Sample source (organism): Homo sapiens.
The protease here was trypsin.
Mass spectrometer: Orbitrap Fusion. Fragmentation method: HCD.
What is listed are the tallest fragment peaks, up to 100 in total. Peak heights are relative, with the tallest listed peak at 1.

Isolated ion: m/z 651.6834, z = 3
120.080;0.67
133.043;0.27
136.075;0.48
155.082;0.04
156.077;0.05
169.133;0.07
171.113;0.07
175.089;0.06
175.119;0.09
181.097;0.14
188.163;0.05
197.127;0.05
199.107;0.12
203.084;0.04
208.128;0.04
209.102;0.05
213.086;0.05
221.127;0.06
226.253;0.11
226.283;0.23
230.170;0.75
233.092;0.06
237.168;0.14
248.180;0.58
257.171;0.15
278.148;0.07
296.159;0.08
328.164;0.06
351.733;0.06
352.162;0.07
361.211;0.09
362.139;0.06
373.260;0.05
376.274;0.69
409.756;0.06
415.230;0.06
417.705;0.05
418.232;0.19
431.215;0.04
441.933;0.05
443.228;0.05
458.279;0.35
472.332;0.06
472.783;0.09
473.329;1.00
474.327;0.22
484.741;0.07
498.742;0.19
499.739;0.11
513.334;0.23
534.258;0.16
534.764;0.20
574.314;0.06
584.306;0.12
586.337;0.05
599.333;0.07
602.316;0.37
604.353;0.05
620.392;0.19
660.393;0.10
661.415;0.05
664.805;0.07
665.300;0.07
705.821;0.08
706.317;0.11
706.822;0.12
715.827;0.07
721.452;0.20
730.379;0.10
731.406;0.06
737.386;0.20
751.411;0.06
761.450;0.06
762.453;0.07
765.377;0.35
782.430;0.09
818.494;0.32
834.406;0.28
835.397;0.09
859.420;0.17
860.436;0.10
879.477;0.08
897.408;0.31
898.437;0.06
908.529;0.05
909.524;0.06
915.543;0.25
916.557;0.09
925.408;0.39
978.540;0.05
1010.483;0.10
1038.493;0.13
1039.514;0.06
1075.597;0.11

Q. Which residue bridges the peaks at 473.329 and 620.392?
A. The interval measures 147.063 and matches phenylalanine (F), residue mass 147.068.

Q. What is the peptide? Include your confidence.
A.
* [TMT6plex]-MGPSYC[Carbamidomethyl]LPPTFPK[TMT6plex] [0.99]

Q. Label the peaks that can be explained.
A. y1 = 376.274, y2 = 473.329, y2 2+ = 237.168, y3 = 620.392, y4 = 721.452, y5 = 818.494, y5 2+ = 409.756, y6 = 915.543, y6 2+ = 458.279, b1 = 361.211, b2 = 418.232, b4 = 602.316, b5 = 765.377, b6 = 925.408, b7 = 1038.493, b4-H2O = 584.306, a5 = 737.386, internal GP = 155.082, internal PT-CO = 171.113, internal PT-H2O = 181.097, internal PT = 199.107, internal PPT-H2O = 278.148, internal PPT = 296.159, internal PPTF = 443.228, imm F = 120.080, imm C(cam) = 133.043, imm Y = 136.075, whole tag = 230.170